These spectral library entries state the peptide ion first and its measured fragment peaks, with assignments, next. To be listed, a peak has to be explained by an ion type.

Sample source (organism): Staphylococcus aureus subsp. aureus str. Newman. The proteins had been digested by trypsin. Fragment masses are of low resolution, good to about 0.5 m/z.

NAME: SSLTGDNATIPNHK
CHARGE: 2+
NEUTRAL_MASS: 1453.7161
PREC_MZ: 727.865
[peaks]
  "270.17","3" <b3-H2O>
  "478.26","19" <y4-NH3>
  "495.30","85" <y4>
  "496.33","10" <y4 13C>
  "575.32","15" <y11-H2O 2+>
  "608.39","12" <y5>
  "640.77","21" <y12 2+>
  "692.36","13" <y6-NH3>
  "709.49","100" <y6>
  "718.70","65" <p-H2O 2+>
  "780.50","6" <y7>
  "829.46","4" <b9-H2O>
  "847.46","4" <b9>
  "894.60","11" <y8>
  "942.53","26" <b10-H2O>
  "943.54","12" <b10-H2O 13C>
  "960.42","16" <b10>
  "1009.56","7" <y9>
  "1066.58","10" <y10>
  "1067.63","4" <y10 13C>
  "1149.70","6" <y11-H2O>
  "1167.66","8" <y11>
//
Probability correct: 99%

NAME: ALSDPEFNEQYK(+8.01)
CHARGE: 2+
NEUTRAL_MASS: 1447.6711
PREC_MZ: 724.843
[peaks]
  "369.25","8" <b4-H2O>
  "387.20","18" <b4>
  "428.25","3" <y3-H2O>
  "531.75","73" <y8 2+>
  "575.42","5" <y4>
  "589.32","15" <y9 2+>
  "623.91","20" <y10-H2O 2+>
  "632.72","30" <y10 2+>
  "689.46","25" <y5>
  "715.72","24" <p-H2O 2+>
  "760.57","7" <b7>
  "819.36","3" <y6-NH3>
  "836.48","11" <y6>
  "874.54","4" <b8>
  "947.49","3" <y7-H2O>
  "965.54","6" <y7>
  "1003.42","5" <b9>
  "1004.47","3" <b9 13C>
  "1062.59","100" <y8>
  "1063.44","9" <y8 13C>
  "1177.58","18" <y9>
  "1264.68","28" <y10>
  "1265.59","2" <y10 13C>
//
Probability correct: 99%

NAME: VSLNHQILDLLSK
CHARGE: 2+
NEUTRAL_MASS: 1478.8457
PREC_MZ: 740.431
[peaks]
  "347.19","14" <y3>
  "460.36","26" <y4>
  "534.31","10" <b5-NH3>
  "551.44","10" <b5>
  "567.41","13" <b10 2+>
  "575.39","13" <y5>
  "691.07","50" <y12 2+>
  "731.68","100" <p-H2O 2+>
  "792.40","17" <b7>
  "801.61","32" <y7>
  "929.62","21" <y8>
  "1020.71","40" <b9>
  "1066.70","32" <y9>
  "1067.69","8" <y9 13C>
  "1133.68","33" <b10>
  "1180.82","14" <y10>
  "1228.85","7" <b11-H2O>
  "1246.73","17" <b11>
  "1247.83","13" <b11 13C>
//
Probability correct: 99%

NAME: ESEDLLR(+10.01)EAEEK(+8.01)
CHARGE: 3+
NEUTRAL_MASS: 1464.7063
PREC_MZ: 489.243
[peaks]
  "155.06","5" <y1>
  "199.09","11" <b2-H2O>
  "390.26","45" <y6 2+>
  "413.25","25" <y3>
  "443.15","37" <b4-H2O>
  "446.74","100" <y7 2+>
  "482.76","42" <b8-H2O 2+>
  "503.25","47" <y8 2+>
  "556.15","39" <b5-H2O>
  "560.70","97" <y9 2+>
  "613.23","44" <y5>
  "625.31","31" <y10 2+>
  "669.20","21" <y11 2+ or b6-H2O>
//
Probability correct: 99%